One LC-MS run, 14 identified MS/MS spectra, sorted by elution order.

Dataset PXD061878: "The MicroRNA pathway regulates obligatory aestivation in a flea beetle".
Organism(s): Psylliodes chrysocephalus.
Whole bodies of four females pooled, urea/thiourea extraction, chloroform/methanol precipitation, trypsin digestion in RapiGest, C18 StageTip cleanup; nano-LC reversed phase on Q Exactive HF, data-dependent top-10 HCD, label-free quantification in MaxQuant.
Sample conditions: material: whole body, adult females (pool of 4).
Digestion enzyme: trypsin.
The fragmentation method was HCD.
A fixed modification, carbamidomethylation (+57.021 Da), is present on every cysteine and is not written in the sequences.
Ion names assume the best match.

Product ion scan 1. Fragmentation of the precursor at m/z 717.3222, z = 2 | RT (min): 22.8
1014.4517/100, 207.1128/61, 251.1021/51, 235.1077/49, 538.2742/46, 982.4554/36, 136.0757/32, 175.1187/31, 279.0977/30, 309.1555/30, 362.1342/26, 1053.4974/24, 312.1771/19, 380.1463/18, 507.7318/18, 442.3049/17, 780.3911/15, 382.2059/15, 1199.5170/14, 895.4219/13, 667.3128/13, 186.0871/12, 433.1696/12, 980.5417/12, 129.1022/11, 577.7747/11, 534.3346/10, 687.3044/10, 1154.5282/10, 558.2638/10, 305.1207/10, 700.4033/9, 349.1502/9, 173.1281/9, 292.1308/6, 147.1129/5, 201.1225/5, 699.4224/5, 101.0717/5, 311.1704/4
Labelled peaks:
175.1187  y1 +R
558.2638  y4 +GYY
687.3044  y5 +E
1014.4517  y8 +PTE
507.7318  y8++
1199.5170  y10 +GQ
235.1077  b2 +AY
292.1308  b3 +G
207.1128  a2
186.0871  GQ internal
349.1502  YGQ internal
101.0717  immonium Q
136.0757  immonium Y
Possible identities:
- AYGQPTEEGYYR - 0.90
Mass error: +2.7 ppm
From protein: Phosphoacetylglucosamine mutase (PSYICH_LOCUS7541, A0A9P0CVJ6)
Neutral mass: 1432.630 Da
Likely also present: DYTASDLEPEHR/2 at m/z 716.82, with b2 279.0977, y2 312.1771, b3 380.1463, y4 538.2742, y5 667.3128, y7 895.4219, y8 982.4554, y9 1053.4974

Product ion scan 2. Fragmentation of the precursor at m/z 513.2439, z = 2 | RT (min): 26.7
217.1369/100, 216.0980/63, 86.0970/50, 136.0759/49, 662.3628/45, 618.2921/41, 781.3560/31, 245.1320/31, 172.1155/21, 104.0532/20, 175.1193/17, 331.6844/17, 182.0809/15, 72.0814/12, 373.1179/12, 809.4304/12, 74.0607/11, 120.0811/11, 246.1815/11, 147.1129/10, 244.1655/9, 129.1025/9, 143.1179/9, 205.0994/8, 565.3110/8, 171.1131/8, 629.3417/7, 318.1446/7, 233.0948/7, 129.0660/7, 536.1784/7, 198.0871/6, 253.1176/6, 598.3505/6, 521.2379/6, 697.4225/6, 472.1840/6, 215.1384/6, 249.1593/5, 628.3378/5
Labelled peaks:
147.1129  y1 +K
246.1815  y2 +V
521.2379  y4 +CD
618.2921  y5 +P
781.3560  y6 +Y
245.1320  b2 +MI
129.1025  y1-H2O
217.1369  a2
373.1179  PCD internal
472.1840  PCDV internal
536.1784  YPCD internal
72.0814  immonium V
86.0970  immonium L/I
104.0532  immonium M
136.0759  immonium Y
Possible identities:
- MIYPCDVK - 0.99
Mass error: +1.0 ppm
From protein: Uncharacterized protein (PSYICH_LOCUS10330, A0A9P0D3Y2)
Neutral mass: 1024.473 Da

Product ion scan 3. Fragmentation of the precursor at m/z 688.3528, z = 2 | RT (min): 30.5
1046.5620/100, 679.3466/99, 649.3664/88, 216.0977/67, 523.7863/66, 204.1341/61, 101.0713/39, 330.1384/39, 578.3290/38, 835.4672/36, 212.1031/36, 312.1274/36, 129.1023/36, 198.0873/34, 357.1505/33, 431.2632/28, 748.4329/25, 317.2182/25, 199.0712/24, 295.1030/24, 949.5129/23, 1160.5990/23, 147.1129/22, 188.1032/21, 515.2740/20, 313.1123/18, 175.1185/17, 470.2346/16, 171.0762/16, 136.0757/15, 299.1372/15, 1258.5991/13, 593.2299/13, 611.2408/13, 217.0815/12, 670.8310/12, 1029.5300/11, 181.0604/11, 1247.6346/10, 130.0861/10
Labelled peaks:
147.1129  y1 +K
204.1341  y2 +G
317.2182  y3 +L
431.2632  y4 +N
578.3290  y5 +F
649.3664  y6 +A
748.4329  y7 +V
835.4672  y8 +S
949.5129  y9 +N
1046.5620  y10 +P
523.7863  y10++
1160.5990  y11 +N
1247.6346  y12 +S
216.0977  b2 +QS
330.1384  b3 +N
129.1023  y1-H2O
130.0861  y1-NH3
1029.5300  y10-NH3
515.2740  y10-NH3++
198.0873  b2-H2O
199.0712  b2-NH3
312.1274  b3-H2O
313.1123  b3-NH3
611.2408  b6-NH3
101.0713  a1
188.1032  a2
679.3466  parent-H2O++
212.1031  NP internal
299.1372  SNP internal
Possible identities:
- QSNPNSVAFNLGK - 0.99
Mass error: +1.4 ppm
From protein: Carboxylic ester hydrolase (PSYICH_LOCUS13449, A0A9P0GKW7)
Neutral mass: 1374.691 Da

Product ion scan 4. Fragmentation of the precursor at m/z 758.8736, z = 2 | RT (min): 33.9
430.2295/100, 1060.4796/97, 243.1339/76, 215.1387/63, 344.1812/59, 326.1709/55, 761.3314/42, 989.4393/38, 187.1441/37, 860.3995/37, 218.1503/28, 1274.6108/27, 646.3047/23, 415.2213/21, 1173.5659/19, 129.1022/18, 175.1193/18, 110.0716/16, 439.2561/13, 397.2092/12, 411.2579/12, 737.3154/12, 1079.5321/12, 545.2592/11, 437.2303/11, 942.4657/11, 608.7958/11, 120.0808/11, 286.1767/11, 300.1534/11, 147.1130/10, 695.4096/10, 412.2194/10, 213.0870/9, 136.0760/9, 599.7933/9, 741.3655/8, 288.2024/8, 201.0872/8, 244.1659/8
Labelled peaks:
147.1130  y1 +K
218.1503  y2 +A
430.2295  y4 +PD
545.2592  y5 +D
646.3047  y6 +T
761.3314  y7 +D
860.3995  y8 +V
989.4393  y9 +E
1060.4796  y10 +A
1173.5659  y11 +I
1274.6108  y12 +T
243.1339  b2 +IE
344.1812  b3 +T
129.1022  y1-H2O
412.2194  y4-H2O
326.1709  b3-H2O
439.2561  b4-H2O
215.1387  a2
201.0872  AE internal
213.0870  DP internal
286.1767  TIA internal
300.1534  AEV internal
415.2213  ETIA internal
Possible identities:
- IETIAEVDTDPDAK - 0.99
Mass error: +1.5 ppm
From protein: SMP-30/Gluconolactonase/LRE-like region domain-containing protein (PSYICH_LOCUS5848, A0A9P0GCT3)
Neutral mass: 1515.733 Da

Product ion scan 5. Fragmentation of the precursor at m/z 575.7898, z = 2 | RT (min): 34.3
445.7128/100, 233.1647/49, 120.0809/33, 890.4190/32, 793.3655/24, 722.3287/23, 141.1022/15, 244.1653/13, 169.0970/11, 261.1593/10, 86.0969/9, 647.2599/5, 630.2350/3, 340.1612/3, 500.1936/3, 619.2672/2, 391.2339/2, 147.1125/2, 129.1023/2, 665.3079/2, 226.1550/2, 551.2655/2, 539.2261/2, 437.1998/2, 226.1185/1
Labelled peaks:
147.1125  y1 +K
244.1653  y2 +P
391.2339  y3 +F
551.2655  y4 +C
665.3079  y5 +N
722.3287  y6 +G
793.3655  y7 +A
890.4190  y8 +P
445.7128  y8++
261.1593  b2 +FL
129.1023  y1-H2O
226.1550  y2-H2O
437.1998  y8-NH3++
233.1647  a2
141.1022  PA-CO internal
169.0970  PA internal
226.1185  PAG internal
340.1612  PAGN internal
500.1936  PAGNC internal
647.2599  PAGNCF internal
86.0969  immonium L/I
120.0809  immonium F
Possible identities:
- FLPAGNCFPK - 0.99
Mass error: +0.8 ppm
From protein: Uncharacterized protein (PSYICH_LOCUS6820, A0A9P0GC37)
Neutral mass: 1149.565 Da

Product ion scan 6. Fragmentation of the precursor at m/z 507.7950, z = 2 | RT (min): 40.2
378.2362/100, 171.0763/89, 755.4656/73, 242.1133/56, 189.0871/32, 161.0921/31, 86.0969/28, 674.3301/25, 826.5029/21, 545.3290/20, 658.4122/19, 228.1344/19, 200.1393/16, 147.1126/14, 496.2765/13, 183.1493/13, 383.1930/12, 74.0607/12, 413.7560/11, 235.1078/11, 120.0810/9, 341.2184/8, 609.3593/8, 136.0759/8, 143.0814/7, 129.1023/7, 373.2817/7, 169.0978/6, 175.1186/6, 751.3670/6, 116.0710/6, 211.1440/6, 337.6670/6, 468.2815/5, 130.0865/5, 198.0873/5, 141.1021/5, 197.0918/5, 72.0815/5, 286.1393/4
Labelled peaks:
147.1126  y1 +K
373.2817  y3 +LI
545.3290  y5 +GD
658.4122  y6 +L
755.4656  y7 +P
378.2362  y7++
826.5029  y8 +A
413.7560  y8++
189.0871  b2 +TS
129.1023  y1-H2O
130.0865  y1-NH3
171.0763  b2-H2O
242.1133  b3-H2O
74.0607  a1
161.0921  a2
141.1021  AP-CO internal
169.0978  AP internal
183.1493  PL-CO internal
211.1440  PL internal
286.1393  LGD internal
383.1930  PLGD internal
496.2765  PLGDL internal
609.3593  PLGDLI internal
86.0969  immonium L/I
Possible identities:
- TSAPLGDLIK - 0.99
Mass error: -0.3 ppm
From protein: Aminopeptidase (PSYICH_LOCUS6241, A0A9P0CUU5)
Neutral mass: 1013.575 Da

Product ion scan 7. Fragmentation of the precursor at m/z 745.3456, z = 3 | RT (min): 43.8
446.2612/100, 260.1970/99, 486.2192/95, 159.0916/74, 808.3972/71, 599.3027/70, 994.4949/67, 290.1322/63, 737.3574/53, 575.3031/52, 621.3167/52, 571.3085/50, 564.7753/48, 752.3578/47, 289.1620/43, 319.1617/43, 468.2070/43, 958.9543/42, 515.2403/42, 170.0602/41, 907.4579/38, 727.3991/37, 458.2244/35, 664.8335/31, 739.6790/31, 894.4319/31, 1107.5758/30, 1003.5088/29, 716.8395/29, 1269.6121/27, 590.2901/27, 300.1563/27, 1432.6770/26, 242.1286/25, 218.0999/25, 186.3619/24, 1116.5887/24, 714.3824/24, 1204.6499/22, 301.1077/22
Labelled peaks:
319.1617  y3 +GDK
1269.6121  y12
1432.6770  y13 +Y
716.8395  y13++
752.3578  y14++ +A
894.4319  y17++ +GNI
958.9543  y18++ +E
290.1322  a2
159.0916  immonium W
Possible identities:
- WMEGNIAYAESHDQALVGDK - 0.90
Mass error: +1.8 ppm
From protein: 1,4-alpha-glucan branching enzyme (PSYICH_LOCUS12677, A0A9P0GJT3)
Neutral mass: 2233.015 Da

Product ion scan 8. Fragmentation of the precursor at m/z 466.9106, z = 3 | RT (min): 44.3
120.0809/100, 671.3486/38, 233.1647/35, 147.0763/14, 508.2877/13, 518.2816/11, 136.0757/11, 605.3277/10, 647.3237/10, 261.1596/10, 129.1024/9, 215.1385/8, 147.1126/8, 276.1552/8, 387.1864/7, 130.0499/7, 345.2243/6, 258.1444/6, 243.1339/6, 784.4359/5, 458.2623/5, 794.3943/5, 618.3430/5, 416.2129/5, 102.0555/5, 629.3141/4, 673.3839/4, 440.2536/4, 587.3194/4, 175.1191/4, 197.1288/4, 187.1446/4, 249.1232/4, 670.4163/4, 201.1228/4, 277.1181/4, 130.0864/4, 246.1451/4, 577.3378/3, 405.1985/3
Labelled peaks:
147.1126  y1 +K
276.1552  y2 +E
405.1985  y3 +E
518.2816  y4 +L
647.3237  y5 +E
794.3943  y6 +F
458.2623  b4
605.3277  b5 +F
129.1024  y1-H2O
130.0864  y1-NH3
258.1444  y2-H2O
387.1864  y3-H2O
629.3141  y5-H2O
440.2536  b4-H2O
587.3194  b5-H2O
577.3378  a5
215.1385  EL-CO internal
243.1339  EL internal
249.1232  TF internal
277.1181  FE internal
102.0555  immonium E
120.0809  immonium F
Possible identities:
- KLDTFFELEEK - 0.99
Mass error: +1.5 ppm
From protein: Protein sly1 homolog (PSYICH_LOCUS4762, A0A9P0CQA4)
Neutral mass: 1397.710 Da
Likely also present: FLYYLGR/2 at m/z 466.25, with y1 175.1191, b2 261.1596, y3 345.2243, y4 508.2877, y5 671.3486, y6 784.4359

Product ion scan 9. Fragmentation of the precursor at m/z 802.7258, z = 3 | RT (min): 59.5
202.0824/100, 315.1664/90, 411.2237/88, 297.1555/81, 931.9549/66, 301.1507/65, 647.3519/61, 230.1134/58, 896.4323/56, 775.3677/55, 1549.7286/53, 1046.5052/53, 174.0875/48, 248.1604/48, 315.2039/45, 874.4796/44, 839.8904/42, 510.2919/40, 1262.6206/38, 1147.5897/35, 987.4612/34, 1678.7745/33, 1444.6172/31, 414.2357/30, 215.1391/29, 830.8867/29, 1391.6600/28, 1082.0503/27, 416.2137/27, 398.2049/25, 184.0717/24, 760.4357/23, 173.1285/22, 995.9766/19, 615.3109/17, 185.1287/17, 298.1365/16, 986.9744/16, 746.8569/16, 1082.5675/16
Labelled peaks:
248.1604  y2 +TK
411.2237  y3 +Y
510.2919  y4 +V
647.3519  y5 +H
760.4357  y6 +L
874.4796  y7 +N
1147.5897  y9 +CL
1262.6206  y10 +D
1391.6600  y11 +E
746.8569  y12++ +T
1549.7286  y13 +G
775.3677  y13++
1678.7745  y14 +E
839.8904  y14++
896.4323  y15++ +L
931.9549  y16++ +A
995.9766  y17++ +Q
1046.5052  y18++ +T
202.0824  b2 +NS
315.1664  b3 +I
416.2137  b4 +T
615.3109  b6 +QA
830.8867  y14-H2O++
986.9744  y17-H2O++
987.4612  y17-NH3++
184.0717  b2-H2O
297.1555  b3-H2O
298.1365  b3-NH3
398.2049  b4-H2O
174.0875  a2
185.1287  AL internal
215.1391  IT internal
230.1134  TQ internal
301.1507  TQA internal
414.2357  ITQA internal
Possible identities:
- NSITQALEGTEDCLNLHVYTK - 0.99
Mass error: +0.9 ppm
From protein: Carboxylesterase type B domain-containing protein (PSYICH_LOCUS10710, A0A9P0D2I1)
Neutral mass: 2405.156 Da

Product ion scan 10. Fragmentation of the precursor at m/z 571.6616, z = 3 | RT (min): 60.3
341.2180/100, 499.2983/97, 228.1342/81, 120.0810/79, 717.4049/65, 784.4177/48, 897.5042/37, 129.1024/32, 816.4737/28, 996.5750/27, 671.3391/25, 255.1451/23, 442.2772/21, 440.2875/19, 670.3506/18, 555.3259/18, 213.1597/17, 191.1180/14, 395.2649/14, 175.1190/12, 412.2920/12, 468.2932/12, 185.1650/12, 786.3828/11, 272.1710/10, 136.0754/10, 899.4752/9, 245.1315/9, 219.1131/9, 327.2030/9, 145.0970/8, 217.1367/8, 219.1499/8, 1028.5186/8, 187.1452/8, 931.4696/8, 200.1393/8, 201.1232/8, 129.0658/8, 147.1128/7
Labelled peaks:
175.1190  y1 +R
272.1710  y2 +P
442.2772  y4 +GL
499.2983  y5 +G
717.4049  y7 +FA
816.4737  y8 +V
671.3391  b6
784.4177  b7 +L
897.5042  b8 +L
996.5750  b9 +V
255.1451  y2-NH3
129.0658  AG internal
185.1650  LV-CO internal
191.1180  FA-CO internal
213.1597  LV internal
219.1131  FA internal
228.1342  GGL internal
120.0810  immonium F
Possible identities:
- KLGDEQLLVFAGGLPR - 0.99
Mass error: +0.5 ppm
From protein: Lethal giant larvae homologue 2 domain-containing protein (PSYICH_LOCUS2195, A0A9P0CJZ5)
Neutral mass: 1711.963 Da

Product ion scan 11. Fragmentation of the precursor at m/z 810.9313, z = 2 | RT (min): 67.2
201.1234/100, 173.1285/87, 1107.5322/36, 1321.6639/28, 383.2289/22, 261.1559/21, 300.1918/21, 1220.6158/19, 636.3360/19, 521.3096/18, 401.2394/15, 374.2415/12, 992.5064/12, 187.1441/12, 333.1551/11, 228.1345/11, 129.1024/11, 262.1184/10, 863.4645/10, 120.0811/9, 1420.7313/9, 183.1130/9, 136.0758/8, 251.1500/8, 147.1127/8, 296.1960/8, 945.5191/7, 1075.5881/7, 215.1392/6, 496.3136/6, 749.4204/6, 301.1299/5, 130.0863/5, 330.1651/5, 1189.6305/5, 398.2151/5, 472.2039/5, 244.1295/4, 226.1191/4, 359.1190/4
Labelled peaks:
147.1127  y1 +K
261.1559  y2 +N
374.2415  y3 +L
521.3096  y4 +F
636.3360  y5 +D
749.4204  y6 +I
863.4645  y7 +N
992.5064  y8 +E
1107.5322  y9 +D
1220.6158  y10 +L
1321.6639  y11 +T
1420.7313  y12 +V
201.1234  b2 +SI
300.1918  b3 +V
401.2394  b4 +T
129.1024  y1-H2O
130.0863  y1-NH3
244.1295  y2-NH3
183.1130  b2-H2O
383.2289  b4-H2O
496.3136  b5-H2O
173.1285  a2
187.1441  TL-CO internal
215.1392  TL internal
228.1345  NI internal
330.1651  TLD internal
359.1190  DEN internal
472.2039  LDEN internal
120.0811  immonium F
Possible identities:
- SIVTLDENIDFLNK - 0.99
Mass error: +4.6 ppm
From protein: NTF2 domain-containing protein (PSYICH_LOCUS7055, A0A9P0G897)
Neutral mass: 1619.848 Da

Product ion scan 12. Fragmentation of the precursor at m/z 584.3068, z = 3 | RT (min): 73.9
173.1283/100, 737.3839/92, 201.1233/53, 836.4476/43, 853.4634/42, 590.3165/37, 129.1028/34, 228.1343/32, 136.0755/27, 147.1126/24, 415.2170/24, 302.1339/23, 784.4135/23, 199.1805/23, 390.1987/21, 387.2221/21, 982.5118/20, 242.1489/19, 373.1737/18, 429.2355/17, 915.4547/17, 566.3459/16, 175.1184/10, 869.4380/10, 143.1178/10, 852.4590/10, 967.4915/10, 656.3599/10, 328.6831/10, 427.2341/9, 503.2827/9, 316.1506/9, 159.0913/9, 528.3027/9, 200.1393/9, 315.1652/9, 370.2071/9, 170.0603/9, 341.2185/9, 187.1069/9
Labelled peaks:
147.1126  y1 +K
390.1987  y3 +NE
503.2827  y4 +I
590.3165  y5 +S
737.3839  y6 +F
836.4476  y7 +V
967.4915  y8 +M
187.1069  b2 +VS
302.1339  b3 +D
415.2170  b4 +I
528.3027  b5 +I
656.3599  b6 +Q
784.4135  b7 +Q
915.4547  b8 +M
129.1028  y1-H2O
373.1737  y3-NH3
387.2221  a4
173.1283  SI-CO internal
200.1393  IN-CO internal
201.1233  SI internal
228.1343  IN internal
242.1489  IQ internal
315.1652  SIN internal
316.1506  SDI internal
370.2071  IQQ internal
429.2355  SDII internal
Possible identities:
- VSDIIQQMVFSINEK - 0.99
Mass error: +0.8 ppm
From protein: Serpin domain-containing protein (PSYICH_LOCUS15427, A0A9P0GN55)
Neutral mass: 1749.899 Da

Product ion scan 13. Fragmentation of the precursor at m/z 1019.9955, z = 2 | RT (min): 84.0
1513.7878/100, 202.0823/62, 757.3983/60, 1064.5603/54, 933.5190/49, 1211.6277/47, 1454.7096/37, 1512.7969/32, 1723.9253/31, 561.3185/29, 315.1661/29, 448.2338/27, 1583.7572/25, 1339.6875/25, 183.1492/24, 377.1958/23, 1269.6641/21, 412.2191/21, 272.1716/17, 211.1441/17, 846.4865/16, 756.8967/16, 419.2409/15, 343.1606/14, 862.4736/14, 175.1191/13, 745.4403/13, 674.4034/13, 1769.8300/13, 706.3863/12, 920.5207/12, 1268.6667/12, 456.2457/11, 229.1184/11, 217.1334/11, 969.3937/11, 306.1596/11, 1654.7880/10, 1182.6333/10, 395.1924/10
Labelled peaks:
175.1191  y1 +R
306.1596  y2 +M
377.1958  y3 +A
448.2338  y4 +A
561.3185  y5 +L
674.4034  y6 +I
745.4403  y7 +A
846.4865  y8 +T
933.5190  y9 +S
1064.5603  y10 +M
1211.6277  y11 +F
1339.6875  y12 +Q
1454.7096  y13 +D
1583.7572  y14 +E
1654.7880  y15 +A
1769.8300  y16 +D
456.2457  b5
229.1184  ID internal
Possible identities:
- GVIDAEDQFMSTAILAAMR - 0.90
Mass error: -4.9 ppm
From protein: dCMP deaminase (PSYICH_LOCUS12840, A0A9P0GFC8)
Neutral mass: 2037.976 Da

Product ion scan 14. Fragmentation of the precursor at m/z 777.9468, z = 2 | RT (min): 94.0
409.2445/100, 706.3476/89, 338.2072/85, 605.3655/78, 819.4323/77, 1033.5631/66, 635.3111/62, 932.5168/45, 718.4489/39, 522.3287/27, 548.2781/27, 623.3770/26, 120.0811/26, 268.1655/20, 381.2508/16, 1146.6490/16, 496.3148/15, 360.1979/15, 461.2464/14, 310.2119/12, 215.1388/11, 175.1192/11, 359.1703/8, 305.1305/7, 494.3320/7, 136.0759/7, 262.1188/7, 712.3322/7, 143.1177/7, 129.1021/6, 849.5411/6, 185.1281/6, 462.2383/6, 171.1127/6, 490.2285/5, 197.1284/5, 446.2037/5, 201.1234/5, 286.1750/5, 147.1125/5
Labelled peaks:
175.1192  y1 +R
360.1979  y3 +GQ
461.2464  y4 +T
548.2781  y5 +S
635.3111  y6 +S
706.3476  y7 +A
819.4323  y8 +L
932.5168  y9 +L
1033.5631  y10 +T
1146.6490  y11 +L
338.2072  b3 +(pyro)-QLL
409.2445  b4 +A
522.3287  b5 +L
623.3770  b6 +T
849.5411  b8 +LL
605.3655  b6-H2O
718.4489  b7-H2O
197.1284  a2
310.2119  a3
381.2508  a4
494.3320  a5
185.1281  LA internal
215.1388  LT internal
268.1655  ALT-H2O internal
286.1750  ALT internal
Possible identities:
- (pyro)-QLLALTLLASSTGQR - 0.99
Mass error: +0.9 ppm
From protein: Large proline-rich protein BAG6 (PSYICH_LOCUS6434, A0A9P0G8W4)
Neutral mass: 1553.879 Da